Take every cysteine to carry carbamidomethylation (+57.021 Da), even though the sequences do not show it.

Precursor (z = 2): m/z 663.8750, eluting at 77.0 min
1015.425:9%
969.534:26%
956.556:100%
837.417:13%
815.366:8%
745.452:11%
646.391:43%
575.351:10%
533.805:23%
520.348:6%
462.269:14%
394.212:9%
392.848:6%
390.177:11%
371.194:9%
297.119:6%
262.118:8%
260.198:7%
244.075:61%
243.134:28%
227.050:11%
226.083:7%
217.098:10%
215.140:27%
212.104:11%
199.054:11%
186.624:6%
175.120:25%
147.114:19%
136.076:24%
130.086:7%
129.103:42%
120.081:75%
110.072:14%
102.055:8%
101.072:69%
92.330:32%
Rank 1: LEQPNVAISLSR
ID confidence: 99%
Chemical formula: C57H99N17O19
Monoisotopic mass: 1325.7303 Da
Precursor mass error: +3.9 ppm
Bond coverage: 7 of 11
Precursor neutral mass: 1325.735 Da
Order not shown by the fragments: L1-E2, P4-N5, S9-S11
Matched peaks:
1015.425:9% "none"
969.534:26% "none"
956.556:100% "y9"
837.417:13% "none"
815.366:8% "none"
745.452:11% "y7"
646.391:43% "y6"
575.351:10% "y5"
533.805:23% "y10-H2O(2+)"
520.348:6% "none"
462.269:14% "y4"
394.212:9% "none"
392.848:6% "none"
390.177:11% "none"
371.194:9% "b3"
297.119:6% "none"
262.118:8% "none"
260.198:7% "none"
244.075:61% "none"
243.134:28% "b2"
227.050:11% "none"
226.083:7% "none"
217.098:10% "none"
215.140:27% "a2"
212.104:11% "none"
199.054:11% "none"
186.624:6% "none"
175.120:25% "y1"
147.114:19% "none"
136.076:24% "none"
130.086:7% "none"
129.103:42% "none"
120.081:75% "none"
110.072:14% "none"
102.055:8% "immonium E"
101.072:69% "immonium Q"
92.330:32% "none"

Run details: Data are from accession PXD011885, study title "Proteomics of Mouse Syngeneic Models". The sample was sourced from Mus musculus. The sample: strain: A20; tumor type: B cell lymphoma; extract: membrane-enriched fraction. Proteolysis was carried out with trypsin. Acquisition: HCD on Q Exactive.